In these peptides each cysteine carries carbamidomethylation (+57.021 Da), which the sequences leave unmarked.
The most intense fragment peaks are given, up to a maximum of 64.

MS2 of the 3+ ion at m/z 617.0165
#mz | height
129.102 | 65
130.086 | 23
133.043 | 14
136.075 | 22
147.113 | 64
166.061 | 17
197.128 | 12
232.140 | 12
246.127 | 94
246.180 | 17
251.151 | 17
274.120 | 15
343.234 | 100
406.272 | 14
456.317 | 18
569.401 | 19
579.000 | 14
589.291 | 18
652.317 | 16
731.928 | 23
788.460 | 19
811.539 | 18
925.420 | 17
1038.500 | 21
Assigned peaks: 147.113 (y1 +K), 246.180 (y2 +V), 343.234 (y3 +P), 456.317 (y4 +L), 569.401 (y5 +L), 811.539 (y6 +K(gg)), 406.272 (y6²⁺), 731.928 (y12²⁺), 788.460 (y13²⁺ +I), 274.120 (b2 +CI), 652.317 (b5 +IHQ), 925.420 (b8 +ESG), 1038.500 (b9 +L), 129.102 (y1-H2O), 130.086 (y1-NH3), 133.043 (a1), 246.127 (a2), 197.128 (internal PV), 251.151 (internal IH)
Candidates:
- CIIHQESGLK(gg)LLPVK: confident, 99%
PTMs: a diglycine remnant of ubiquitin on K10; Monoisotopic mass: 1848.0291 Da; Precursor mass error: -0.8 ppm; Explained intensity: 88%; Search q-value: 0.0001; Protein's organism: Mus musculus; Observed mass: 1848.028 Da

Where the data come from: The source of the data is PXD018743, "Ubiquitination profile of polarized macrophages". Sampled organism(s): Mus musculus. The sample: material: macrophages; treatment: vehicle (PBS); extract: K-ε-GG ubiquitin remnant peptide enrichment. Digestion was done with trypsin. Instrument and fragmentation method: Q Exactive, HCD.